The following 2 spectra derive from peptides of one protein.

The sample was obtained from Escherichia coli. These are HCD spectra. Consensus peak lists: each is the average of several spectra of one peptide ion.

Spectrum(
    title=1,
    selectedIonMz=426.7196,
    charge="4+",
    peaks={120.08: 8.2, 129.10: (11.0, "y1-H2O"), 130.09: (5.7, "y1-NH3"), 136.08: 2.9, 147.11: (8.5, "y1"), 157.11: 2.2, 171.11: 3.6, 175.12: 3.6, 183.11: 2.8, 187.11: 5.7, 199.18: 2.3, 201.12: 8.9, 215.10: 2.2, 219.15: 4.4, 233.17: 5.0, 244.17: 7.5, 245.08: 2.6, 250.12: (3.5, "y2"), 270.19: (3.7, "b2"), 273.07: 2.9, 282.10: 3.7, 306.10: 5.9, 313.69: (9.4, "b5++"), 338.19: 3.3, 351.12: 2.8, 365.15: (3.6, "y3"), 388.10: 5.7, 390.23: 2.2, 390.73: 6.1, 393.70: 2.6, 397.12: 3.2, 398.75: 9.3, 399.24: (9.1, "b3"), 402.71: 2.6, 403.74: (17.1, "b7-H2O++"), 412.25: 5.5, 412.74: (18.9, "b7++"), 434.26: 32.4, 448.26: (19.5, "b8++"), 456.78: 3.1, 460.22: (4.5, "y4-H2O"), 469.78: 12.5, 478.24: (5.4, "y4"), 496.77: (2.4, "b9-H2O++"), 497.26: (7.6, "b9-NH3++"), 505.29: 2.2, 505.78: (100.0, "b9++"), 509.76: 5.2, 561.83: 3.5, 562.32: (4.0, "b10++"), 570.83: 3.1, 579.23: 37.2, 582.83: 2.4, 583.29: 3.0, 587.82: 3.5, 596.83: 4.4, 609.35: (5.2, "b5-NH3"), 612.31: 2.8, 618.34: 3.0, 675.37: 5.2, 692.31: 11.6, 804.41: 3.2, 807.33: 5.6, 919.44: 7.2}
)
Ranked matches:
1) RLEARPTADLCIDCK - 0.99

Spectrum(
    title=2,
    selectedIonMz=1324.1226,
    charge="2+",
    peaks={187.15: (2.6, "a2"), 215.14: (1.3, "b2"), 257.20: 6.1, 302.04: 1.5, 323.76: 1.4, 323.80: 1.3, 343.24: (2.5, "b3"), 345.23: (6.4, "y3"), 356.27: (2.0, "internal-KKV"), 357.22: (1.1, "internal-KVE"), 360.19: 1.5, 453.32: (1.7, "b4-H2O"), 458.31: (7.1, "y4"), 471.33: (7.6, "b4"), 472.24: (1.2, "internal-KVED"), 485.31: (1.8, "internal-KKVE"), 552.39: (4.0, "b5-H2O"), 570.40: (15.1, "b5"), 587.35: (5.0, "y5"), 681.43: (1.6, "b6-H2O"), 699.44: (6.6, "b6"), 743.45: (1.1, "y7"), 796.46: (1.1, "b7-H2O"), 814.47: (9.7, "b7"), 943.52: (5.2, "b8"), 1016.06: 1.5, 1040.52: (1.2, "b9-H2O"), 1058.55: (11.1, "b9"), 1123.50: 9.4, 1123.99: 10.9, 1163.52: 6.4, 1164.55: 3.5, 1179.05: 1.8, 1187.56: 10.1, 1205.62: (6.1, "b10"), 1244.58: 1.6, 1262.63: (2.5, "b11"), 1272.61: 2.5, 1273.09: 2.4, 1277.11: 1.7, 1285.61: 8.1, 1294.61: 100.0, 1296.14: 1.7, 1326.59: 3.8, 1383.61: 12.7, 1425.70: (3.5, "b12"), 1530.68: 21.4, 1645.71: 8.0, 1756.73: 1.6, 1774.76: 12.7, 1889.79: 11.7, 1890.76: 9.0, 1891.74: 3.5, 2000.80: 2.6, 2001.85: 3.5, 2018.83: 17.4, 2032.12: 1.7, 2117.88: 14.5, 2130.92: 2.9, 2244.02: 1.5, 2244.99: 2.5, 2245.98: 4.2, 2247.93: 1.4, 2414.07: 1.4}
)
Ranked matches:
1) TLKKVEDEDFGYC(cam)ESCGVEIGIR - 0.99

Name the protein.
RNA polymerase-binding transcription factor DksA (dksA, P0ABS1).

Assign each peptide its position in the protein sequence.
TLKKVEDEDFGYCESCGVEIGIR (102-124), RLEARPTADLCIDCK (125-139).

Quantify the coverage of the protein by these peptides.
Of 151 residues, they cover 38 (25%).